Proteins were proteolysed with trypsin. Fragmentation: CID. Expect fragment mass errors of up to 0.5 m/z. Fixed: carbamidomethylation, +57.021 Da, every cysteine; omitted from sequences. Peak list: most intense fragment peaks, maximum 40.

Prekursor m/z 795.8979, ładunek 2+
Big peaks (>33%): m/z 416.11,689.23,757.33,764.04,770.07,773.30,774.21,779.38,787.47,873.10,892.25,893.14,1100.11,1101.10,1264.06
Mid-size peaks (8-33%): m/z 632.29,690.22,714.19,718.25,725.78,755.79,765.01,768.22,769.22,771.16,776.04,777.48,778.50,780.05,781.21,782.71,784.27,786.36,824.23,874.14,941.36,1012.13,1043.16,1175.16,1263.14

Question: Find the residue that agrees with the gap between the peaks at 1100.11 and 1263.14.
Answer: Peak-to-peak difference 163.03; matches tyrosine (Y), residue mass 163.06.

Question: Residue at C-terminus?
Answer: That is lysine (K).

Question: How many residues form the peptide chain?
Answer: 14 residues in total.

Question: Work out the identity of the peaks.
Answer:
416.11: y4
632.29: y11²⁺
718.25: b7
787.47: p-NH3²⁺
873.10: y7
874.14: y7 isotope
1012.13: b9
1043.16: y9
1100.11: y10
1175.16: b10
1263.14: y11

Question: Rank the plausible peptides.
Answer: TLLYGGIFM(ox)YPGDK (very strong, 99%)